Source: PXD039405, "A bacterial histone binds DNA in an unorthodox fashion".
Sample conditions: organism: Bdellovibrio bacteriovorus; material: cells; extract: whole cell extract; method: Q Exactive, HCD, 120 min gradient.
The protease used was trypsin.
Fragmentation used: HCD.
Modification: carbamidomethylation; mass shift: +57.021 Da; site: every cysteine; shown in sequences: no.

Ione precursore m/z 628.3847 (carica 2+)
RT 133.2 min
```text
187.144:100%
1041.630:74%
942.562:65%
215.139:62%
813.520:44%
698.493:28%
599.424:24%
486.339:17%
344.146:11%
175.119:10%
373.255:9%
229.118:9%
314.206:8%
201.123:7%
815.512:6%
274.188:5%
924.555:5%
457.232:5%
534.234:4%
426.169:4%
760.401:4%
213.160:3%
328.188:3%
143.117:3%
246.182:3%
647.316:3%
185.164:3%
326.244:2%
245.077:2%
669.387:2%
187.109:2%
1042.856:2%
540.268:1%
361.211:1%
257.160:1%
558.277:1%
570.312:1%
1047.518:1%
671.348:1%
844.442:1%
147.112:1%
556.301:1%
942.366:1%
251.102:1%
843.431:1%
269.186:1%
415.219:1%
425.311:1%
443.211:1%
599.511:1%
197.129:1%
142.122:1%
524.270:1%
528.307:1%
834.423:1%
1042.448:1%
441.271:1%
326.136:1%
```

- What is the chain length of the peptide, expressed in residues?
  Peptide length = 11 residues.

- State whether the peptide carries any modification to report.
  No reportable modification.

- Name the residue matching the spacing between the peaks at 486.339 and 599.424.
  The match is leucine or isoleucine (L/I): gap 113.085, residue mass 113.084.

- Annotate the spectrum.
  175.119	y1
274.188	y2
373.255	y3
486.339	y4
599.424	y5
698.493	y6
813.520	y7
942.562	y8
1041.630	y9
215.139	b2
314.206	b3
558.277	b5
257.160	y2-NH3
924.555	y8-H2O
197.129	b2-H2O
540.268	b5-H2O
187.144	a2
185.164	LV-CO internal
201.123	VE-CO internal
213.160	LV internal
229.118	VE internal
245.077	ED internal
326.136	VED-H2O internal
326.244	VLL internal
328.188	DVL internal
344.146	VED internal
425.311	VLLV internal
441.271	DVLL internal
443.211	VEDV internal
457.232	LVED internal

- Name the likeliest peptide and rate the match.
  TLVEDVLLVVR 0.99
Probable co-eluting peptide: DFRDILTADYFYDVK (3+), giving y1 147.112, y2 246.182, y3 361.211, y4 524.270, b4 534.234, b5 647.316, b6 760.401